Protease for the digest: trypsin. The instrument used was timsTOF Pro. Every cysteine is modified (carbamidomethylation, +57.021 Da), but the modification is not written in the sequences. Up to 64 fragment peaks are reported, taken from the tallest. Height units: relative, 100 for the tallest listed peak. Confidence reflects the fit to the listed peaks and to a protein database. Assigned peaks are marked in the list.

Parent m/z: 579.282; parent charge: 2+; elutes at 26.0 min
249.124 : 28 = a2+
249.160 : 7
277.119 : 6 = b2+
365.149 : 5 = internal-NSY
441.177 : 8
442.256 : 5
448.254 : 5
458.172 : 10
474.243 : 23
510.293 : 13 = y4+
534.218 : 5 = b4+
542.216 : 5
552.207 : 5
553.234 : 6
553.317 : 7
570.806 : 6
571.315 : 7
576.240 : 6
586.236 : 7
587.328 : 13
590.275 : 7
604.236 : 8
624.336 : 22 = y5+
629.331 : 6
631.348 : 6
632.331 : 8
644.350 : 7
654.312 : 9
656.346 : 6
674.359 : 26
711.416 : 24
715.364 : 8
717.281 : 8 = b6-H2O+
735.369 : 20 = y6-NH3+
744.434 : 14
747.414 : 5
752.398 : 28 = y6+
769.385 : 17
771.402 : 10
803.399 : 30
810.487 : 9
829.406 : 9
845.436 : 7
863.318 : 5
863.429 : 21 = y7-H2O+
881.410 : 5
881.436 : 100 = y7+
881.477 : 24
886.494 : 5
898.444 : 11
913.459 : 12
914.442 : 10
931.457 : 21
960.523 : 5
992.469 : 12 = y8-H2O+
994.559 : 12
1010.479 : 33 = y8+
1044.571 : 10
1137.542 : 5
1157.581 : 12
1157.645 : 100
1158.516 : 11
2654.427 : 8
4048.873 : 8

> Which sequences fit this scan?
FEEQNSYIK
Probability correct: 0.99

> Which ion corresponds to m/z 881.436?
At m/z 881.436: y7+, corresponding to the last 7 residues (EQNSYIK), charge 1+.